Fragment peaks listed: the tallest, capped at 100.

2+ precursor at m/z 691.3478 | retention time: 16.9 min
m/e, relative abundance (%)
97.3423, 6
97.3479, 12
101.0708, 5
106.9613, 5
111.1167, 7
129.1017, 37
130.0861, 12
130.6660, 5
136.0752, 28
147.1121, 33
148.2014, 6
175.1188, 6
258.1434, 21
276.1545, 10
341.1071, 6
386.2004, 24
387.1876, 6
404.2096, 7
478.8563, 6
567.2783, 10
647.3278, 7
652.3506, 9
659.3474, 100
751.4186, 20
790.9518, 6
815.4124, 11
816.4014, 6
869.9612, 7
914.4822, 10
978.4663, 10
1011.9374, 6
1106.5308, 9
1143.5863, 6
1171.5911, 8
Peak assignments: imm. Q = 101.0708 | y1-18 = 129.1017 | y1-17 = 130.0861 | imm. Y = 136.0752 | y1 = 147.1121 | y2-18 = 258.1434 | y2 = 276.1545 | y3-18 = 386.2004 | y3-17 = 387.1876 | y3 = 404.2096 | y4 = 567.2783 | b6-64 = 652.3506 | p-64^2+ = 659.3474 | b7-64 = 751.4186 | b7 = 815.4124 | b8-64 = 914.4822 | b8 = 978.4663 | b9 = 1106.5308
Putative peptide: IRNANM[+15.9949]VYQEK
Probability: 0.90
Could also be: none found
Precursor mass error: -0.7 ppm
Bonds covered: 4 of 10
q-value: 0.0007
Observed mass: 1380.681 Da
Residues the ladder does not order: I1-V7

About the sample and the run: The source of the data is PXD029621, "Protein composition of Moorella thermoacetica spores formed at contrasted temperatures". Sample origin: Moorella thermoacetica ATCC 39073. Sample details: strain: ATCC 39073; material: spores; treatment: sporulation at 55 °C; medium: meat liver agar; extract: total spore protein extract. The digesting enzyme was trypsin. Run on Exactive Plus, fragmented with HCD.